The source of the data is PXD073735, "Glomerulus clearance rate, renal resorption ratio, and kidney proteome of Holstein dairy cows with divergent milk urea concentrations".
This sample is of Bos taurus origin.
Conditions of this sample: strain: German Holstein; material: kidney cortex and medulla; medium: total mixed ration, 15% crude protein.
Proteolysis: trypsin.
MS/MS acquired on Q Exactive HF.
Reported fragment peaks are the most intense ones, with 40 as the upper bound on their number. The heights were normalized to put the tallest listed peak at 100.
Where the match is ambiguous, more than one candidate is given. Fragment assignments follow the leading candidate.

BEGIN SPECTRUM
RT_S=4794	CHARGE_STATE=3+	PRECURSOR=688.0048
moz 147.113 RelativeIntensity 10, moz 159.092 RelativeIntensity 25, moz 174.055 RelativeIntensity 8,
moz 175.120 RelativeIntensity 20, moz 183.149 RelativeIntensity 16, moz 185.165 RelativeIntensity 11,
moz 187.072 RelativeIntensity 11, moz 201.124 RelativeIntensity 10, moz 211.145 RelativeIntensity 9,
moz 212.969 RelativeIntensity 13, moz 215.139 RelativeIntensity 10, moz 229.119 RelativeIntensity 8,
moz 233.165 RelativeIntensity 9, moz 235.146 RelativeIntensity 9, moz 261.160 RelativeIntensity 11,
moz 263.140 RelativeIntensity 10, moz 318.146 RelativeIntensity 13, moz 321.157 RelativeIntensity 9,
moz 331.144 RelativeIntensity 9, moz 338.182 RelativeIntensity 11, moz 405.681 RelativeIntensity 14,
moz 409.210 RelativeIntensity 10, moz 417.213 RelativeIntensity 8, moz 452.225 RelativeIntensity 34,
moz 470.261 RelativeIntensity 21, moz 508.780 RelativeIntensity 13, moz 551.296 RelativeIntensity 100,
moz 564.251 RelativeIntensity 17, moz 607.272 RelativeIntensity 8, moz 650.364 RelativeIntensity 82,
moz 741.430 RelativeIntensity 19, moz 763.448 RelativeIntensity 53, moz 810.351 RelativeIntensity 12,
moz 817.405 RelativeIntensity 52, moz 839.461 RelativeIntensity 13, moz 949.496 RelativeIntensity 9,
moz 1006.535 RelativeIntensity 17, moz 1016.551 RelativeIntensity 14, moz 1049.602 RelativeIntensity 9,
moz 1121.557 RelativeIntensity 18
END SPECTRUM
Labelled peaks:
y1+ +R	175.120
y2+ +Y	338.182
y3+ +N	452.225
y4+ +V	551.296
y5+ +V	650.364
y6+ +L	763.448
y9+ +GGE	1006.535
y10+ +D	1121.557
b2+ +VW[Dioxidation]	318.146
b3+ +V	417.213
b4+ +M[Oxidation]	564.251
y2-NH3+	321.157
b6-H2O+	810.351
int GE	187.072
int LD-CO	201.124
int TL	215.139
int LD	229.119
imm(W)	159.092
Hits:
- VW[Dioxidation]VM[Oxidation]YTLDGGELVVNYR: strong, 90%
Modifications: dioxidation on W2 and oxidation on M4
Formula: C93H140N22O29S
Precursor error: +2.3 ppm
Matched intensity: 61%
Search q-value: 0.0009
From protein: Galactose mutarotase (GALM, Q5EA79)
Measured neutral mass: 2060.993 Da